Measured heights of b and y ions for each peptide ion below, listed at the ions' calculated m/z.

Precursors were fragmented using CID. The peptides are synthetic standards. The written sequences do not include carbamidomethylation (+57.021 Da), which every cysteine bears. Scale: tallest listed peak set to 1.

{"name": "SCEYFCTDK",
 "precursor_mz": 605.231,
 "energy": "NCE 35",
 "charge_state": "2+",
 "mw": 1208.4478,
 "mz": [248.070,262.140,363.187,377.113,417.179,481.700,523.218,540.176,561.715,670.286,687.244,833.350,847.275,948.323,962.392,1063.350],
 "intensity": [0.280,0.090,0.110,0.220,0.100,0.030,0.300,0.490,0.320,0.520,0.130,0.680,0.080,0.080,1.000,0.150],
 "annotation": ["b(2)","y(2)","y(3)","b(3)","y(6)^2","y(7)^2","y(4)","b(4)","y(8)^2","y(5)","b(5)","y(6)","b(6)","b(7)","y(7)","b(8)"]}

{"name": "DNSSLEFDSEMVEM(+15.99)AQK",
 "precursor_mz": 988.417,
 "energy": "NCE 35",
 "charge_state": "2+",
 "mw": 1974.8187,
 "mz": [317.109,346.208,493.244,517.225,592.252,622.286,646.268,665.786,721.355,730.308,786.850,793.336,830.366,852.395,873.882,908.363,930.903,981.438,1068.470,1124.438,1183.497,1255.478,1330.565,1354.547,1459.608,1483.589,1572.692,1630.625,1659.724,1701.662,1829.720],
 "intensity": [0.019,0.111,0.352,0.093,0.037,0.722,0.130,0.037,0.463,0.093,0.130,0.222,0.148,0.593,0.537,0.278,0.259,0.056,0.500,0.130,0.704,0.167,1.000,0.519,0.648,0.259,0.111,0.167,0.037,0.074,0.167],
 "annotation": ["b(3)","y(3)","y(4)","b(5)","y(10)^2","y(5)","b(6)","y(11)^2","y(6)","y(12)^2","y(13)^2","b(7)","y(14)^2","y(7)","y(15)^2","b(8)","y(16)^2","y(8)","y(9)","b(10)","y(10)","b(11)","y(11)","b(12)","y(12)","b(13)","y(13)","b(14)","y(14)","b(15)","b(16)"]}

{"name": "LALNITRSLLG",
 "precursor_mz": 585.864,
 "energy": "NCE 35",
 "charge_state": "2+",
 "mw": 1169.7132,
 "mz": [185.128,189.123,298.213,389.239,412.255,435.264,491.806,493.803,525.340,545.341,548.348,626.387,646.388,759.472,782.488,869.520,873.515,982.604,986.599],
 "intensity": [0.010,0.100,0.020,0.030,0.040,0.030,0.520,0.100,0.100,0.050,1.000,0.020,0.160,0.040,0.060,0.070,0.060,0.620,0.030],
 "annotation": ["b(2)","y(2)","b(3)","y(4)","b(4)","b(8)^2","b(9)^2","y(9)^2","b(5)","y(5)","b(10)^2","b(6)","y(6)","y(7)","b(7)","b(8)","y(8)","b(9)","y(9)"]}

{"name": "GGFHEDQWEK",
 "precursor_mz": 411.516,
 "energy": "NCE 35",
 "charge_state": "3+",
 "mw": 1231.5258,
 "mz": [147.113,200.092,231.621,262.119,276.155,295.650,322.127,353.164,386.156,399.178,462.235,479.196,486.215,528.220,543.717,559.749,588.259,590.293,643.247,705.320,771.306,834.363,957.385],
 "intensity": [0.060,0.010,0.030,0.100,0.090,0.030,0.150,0.050,0.100,0.230,0.540,0.080,0.080,0.020,0.070,1.000,0.190,0.090,0.050,0.010,0.040,0.030,0.010],
 "annotation": ["y(1)","b(4)^2","y(3)^2","b(3)","y(2)","y(4)^2","b(6)^2","y(5)^2","b(7)^2","b(4)","y(3)","b(8)^2","y(7)^2","b(5)","b(9)^2","y(8)^2","y(9)^2","y(4)","b(6)","y(5)","b(7)","y(6)","b(8)"]}

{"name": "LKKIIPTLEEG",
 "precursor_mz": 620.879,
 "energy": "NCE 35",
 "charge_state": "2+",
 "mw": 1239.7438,
 "mz": [205.082,242.186,334.124,347.255,370.281,447.209,454.321,483.365,518.842,548.256,564.337,583.363,596.449,645.309,693.502,758.393,794.550,871.477,907.634,999.572,1036.677],
 "intensity": [0.010,0.050,0.020,0.010,0.030,0.030,0.020,0.140,0.160,0.020,0.040,0.430,1.000,0.980,0.040,0.150,0.030,0.030,0.120,0.110,0.150],
 "annotation": ["y(2)","b(2)","y(3)","b(6)^2","b(3)","y(4)","b(8)^2","b(4)","b(9)^2","y(5)","y(10)^2","b(10)^2","b(5)","y(6)","b(6)","y(7)","b(7)","y(8)","b(8)","y(9)","b(9)"]}

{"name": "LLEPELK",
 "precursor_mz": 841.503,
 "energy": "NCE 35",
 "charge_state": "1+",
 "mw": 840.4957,
 "mz": [260.197,356.218,389.239,453.271,486.292,582.313,615.335,695.397,728.419],
 "intensity": [0.110,0.050,0.010,0.050,1.000,0.140,0.100,0.240,0.020],
 "annotation": ["y(2)","b(3)","y(3)","b(4)","y(4)","b(5)","y(5)","b(6)","y(6)"]}

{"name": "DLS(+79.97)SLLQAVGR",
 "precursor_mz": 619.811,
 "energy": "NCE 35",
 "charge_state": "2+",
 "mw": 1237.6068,
 "mz": [175.119,229.118,232.140,322.198,331.209,396.117,402.246,483.149,505.755,530.305,562.297,596.233,643.389,709.317,756.473,837.375,843.505,908.412,1007.481,1010.503,1064.502],
 "intensity": [0.020,0.090,1.000,0.010,0.400,0.060,0.900,0.050,0.150,0.820,0.440,0.210,0.800,0.240,0.130,0.220,0.130,0.070,0.510,0.230,0.060],
 "annotation": ["y(1)","b(2)","y(2)","y(6)^2","y(3)","b(3)","y(4)","b(4)","y(9)^2","y(5)","y(10)^2","b(5)","y(6)","b(6)","y(7)","b(7)","y(8)","b(8)","b(9)","y(9)","b(10)"]}

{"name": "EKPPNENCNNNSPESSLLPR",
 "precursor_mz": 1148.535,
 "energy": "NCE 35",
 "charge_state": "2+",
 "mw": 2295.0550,
 "mz": [672.404,898.499,899.868,971.440,985.531,1019.966,1084.013,1099.574,1398.570,1487.691,1601.734],
 "intensity": [0.030,0.050,0.010,0.010,0.030,1.000,0.060,0.010,0.010,0.010,0.030],
 "annotation": ["y(6)","y(8)","b(16)^2","y(17)^2","y(9)","y(18)^2","y(19)^2","y(10)","b(12)","y(13)","y(14)"]}

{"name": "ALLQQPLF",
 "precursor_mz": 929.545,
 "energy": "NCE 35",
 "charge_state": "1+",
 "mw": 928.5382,
 "mz": [279.170,298.213,376.223,426.271,504.282,554.330,632.340,651.382,745.424,764.466],
 "intensity": [0.020,0.030,0.110,0.160,0.160,1.000,0.100,0.060,0.110,0.540],
 "annotation": ["y(2)","b(3)","y(3)","b(4)","y(4)","b(5)","y(5)","b(6)","y(6)","b(7)"]}

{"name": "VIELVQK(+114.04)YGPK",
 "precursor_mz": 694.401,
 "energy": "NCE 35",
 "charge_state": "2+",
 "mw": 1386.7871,
 "mz": [213.160,244.166,301.187,342.202,417.727,455.286,462.779,464.250,467.261,523.803,554.355,572.822,588.325,621.348,644.867,682.413,706.388,834.447,924.551,933.515,1046.599,1087.615,1144.636,1175.642,1241.689],
 "intensity": [0.100,0.090,0.330,0.310,0.030,0.370,0.010,0.470,0.050,0.160,0.270,0.050,0.660,0.020,0.210,0.140,0.420,1.000,0.160,0.650,0.400,0.230,0.160,0.290,0.010],
 "annotation": ["b(2)","y(2)","y(3)","b(3)","y(6)^2","b(4)","b(7)^2","y(4)","y(7)^2","y(8)^2","b(5)","b(9)^2","y(9)^2","b(10)^2","y(10)^2","b(6)","y(5)","y(6)","b(7)","y(7)","y(8)","b(8)","b(9)","y(9)","b(10)"]}

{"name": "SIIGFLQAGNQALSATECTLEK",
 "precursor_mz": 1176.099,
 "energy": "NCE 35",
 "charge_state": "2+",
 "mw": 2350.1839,
 "mz": [389.239,490.287,518.297,631.381,650.318,675.832,759.440,761.364,779.360,796.883,830.477,860.912,880.408,887.499,917.454,951.445,990.988,1001.541,1019.499,1038.477,1076.041,1129.600,1132.583,1151.561,1200.637,1222.598,1313.721,1350.657,1400.753,1464.700,1471.790,1521.721,1572.838,1592.758,1701.881,1720.817,1833.901,1861.911,1962.959],
 "intensity": [0.030,0.070,0.040,0.060,0.180,0.010,0.050,0.050,0.150,0.020,0.130,0.020,0.430,0.050,0.090,0.380,0.050,0.080,0.220,1.000,0.300,0.170,0.060,0.350,0.130,0.350,0.280,0.160,0.090,0.120,0.090,0.590,0.050,0.470,0.050,0.210,0.110,0.020,0.020],
 "annotation": ["y(3)","y(4)","b(5)","b(6)","y(5)","y(12)^2","b(7)","y(14)^2","y(6)","y(15)^2","b(8)","y(16)^2","y(7)","b(9)","y(17)^2","y(8)","y(18)^2","b(10)","y(19)^2","y(9)","y(20)^2","b(11)","y(21)^2","y(10)","b(12)","y(11)","b(13)","y(12)","b(14)","y(13)","b(15)","y(14)","b(16)","y(15)","b(17)","y(16)","y(17)","b(18)","b(19)"]}